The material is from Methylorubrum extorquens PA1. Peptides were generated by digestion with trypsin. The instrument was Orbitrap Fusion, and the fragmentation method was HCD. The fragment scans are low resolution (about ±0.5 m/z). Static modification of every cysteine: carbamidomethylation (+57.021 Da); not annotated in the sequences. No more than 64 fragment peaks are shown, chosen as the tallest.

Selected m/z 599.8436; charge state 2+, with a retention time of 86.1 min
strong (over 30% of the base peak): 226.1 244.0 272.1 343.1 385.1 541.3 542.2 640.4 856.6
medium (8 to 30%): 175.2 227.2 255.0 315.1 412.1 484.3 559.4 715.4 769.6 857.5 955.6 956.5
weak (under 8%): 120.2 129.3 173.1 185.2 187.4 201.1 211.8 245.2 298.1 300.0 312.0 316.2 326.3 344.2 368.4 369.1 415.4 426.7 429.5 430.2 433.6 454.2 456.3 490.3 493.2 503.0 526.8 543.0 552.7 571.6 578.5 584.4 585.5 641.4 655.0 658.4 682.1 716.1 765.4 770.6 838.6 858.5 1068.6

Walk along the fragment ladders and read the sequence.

With m/z 599.8436 and charge 2+, the precursor has a neutral mass of 1197.673 Da.

Beginning at water plus a proton (19.018), read the y ions from the C-terminus:
y1 175.2: +156.2 = R
y2 272.1: +96.9 = P
y3 385.1: +113.0 = L/I
y4 484.3: +99.2 = V
y5 541.3: +57.0 = G
y6 640.4: +99.1 = V
y7 769.6: +129.2 = E
y8 856.6: +87.0 = S
y9 955.6: +99.0 = V
y10 1068.6: +113.0 = L/I
From the final y ion to the whole peptide (MH+): 130.1 = a gap, left open

Start at 1.007 (a proton) and follow the b series from the N-terminus:
b2 244.0: +243.0 = a mass that would fit D + K/Q, or E + N, or G + W, or R + S
b3 343.1: +99.1 = V
b4 430.2: +87.1 = S
b5 559.4: +129.2 = E
b6 658.4: +99.0 = V
b7 715.4: +57.0 = G

Together the steps give (130.1 Da)LVSEVGVLPR, with each open stretch written as its mass. Leu and Ile weigh the same, so both are written L.

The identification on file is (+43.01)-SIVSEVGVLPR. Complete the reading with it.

Gap 130.1 -> (+43.01)-S (130.038)
Total: 1197.672 Da calculated, 1197.673 Da from the precursor.

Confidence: 0.90
Explained peaks: 175.2: y1, 226.1: b2-H2O, 244.0: b2, 255.0: y2-NH3, 272.1: y2, 315.1: a3, 343.1: b3, 385.1: y3, 412.1: b4-H2O, 430.2: b4, 484.3: y4, 541.3: y5, 542.2: y5 M+1, 559.4: b5, 640.4: y6, 641.4: y6 M+1, 658.4: b6, 715.4: b7, 769.6: y7, 770.6: y7 M+1, 856.6: y8, 857.5: y8 M+1, 955.6: y9, 956.5: y9 M+1, 1068.6: y10